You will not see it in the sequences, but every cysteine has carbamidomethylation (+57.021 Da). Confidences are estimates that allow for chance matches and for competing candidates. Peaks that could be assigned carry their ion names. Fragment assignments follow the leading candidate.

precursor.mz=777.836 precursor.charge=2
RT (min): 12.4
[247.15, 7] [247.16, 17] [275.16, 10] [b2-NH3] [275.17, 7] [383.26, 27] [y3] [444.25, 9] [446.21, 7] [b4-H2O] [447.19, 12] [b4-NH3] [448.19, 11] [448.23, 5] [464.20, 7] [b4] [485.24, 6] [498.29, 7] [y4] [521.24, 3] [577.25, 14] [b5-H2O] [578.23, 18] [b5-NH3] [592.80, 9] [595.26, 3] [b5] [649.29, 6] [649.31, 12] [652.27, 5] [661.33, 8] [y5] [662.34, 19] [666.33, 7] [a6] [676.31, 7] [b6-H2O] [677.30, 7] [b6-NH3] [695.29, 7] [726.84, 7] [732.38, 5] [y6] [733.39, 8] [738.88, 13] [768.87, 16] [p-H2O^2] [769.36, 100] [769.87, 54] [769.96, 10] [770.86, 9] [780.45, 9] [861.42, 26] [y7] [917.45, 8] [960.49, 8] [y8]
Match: QYGDMVEAYDHAR (confidence 99%)
Monoisotopic mass: 1553.6569 Da; Bond coverage: 7 of 12; Protein: Small ribosomal subunit protein mS23 (RSM25, P40496); Protein positions: 161-173; Species: Saccharomyces cerevisiae

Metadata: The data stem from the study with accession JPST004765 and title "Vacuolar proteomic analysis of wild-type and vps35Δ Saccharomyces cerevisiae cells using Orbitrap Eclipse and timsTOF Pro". organism=Saccharomyces cerevisiae. Label-free proteomics of vacuoles isolated from wild-type and vps35Δ (retromer-deficient) Saccharomyces cerevisiae BY4741 cells harvested at stationary phase. The aim is to identify retromer cargoes that accumulate on vacuoles when retromer fails and that promote vacuolar membrane curvature linked to lipid droplet degradation. Recorded for this sample: strain: BY4741; material: isolated vacuoles; genotype: vps35 deletion; time: stationary phase. Protease for the digest: trypsin. Expect fragment mass errors of up to 0.5 m/z.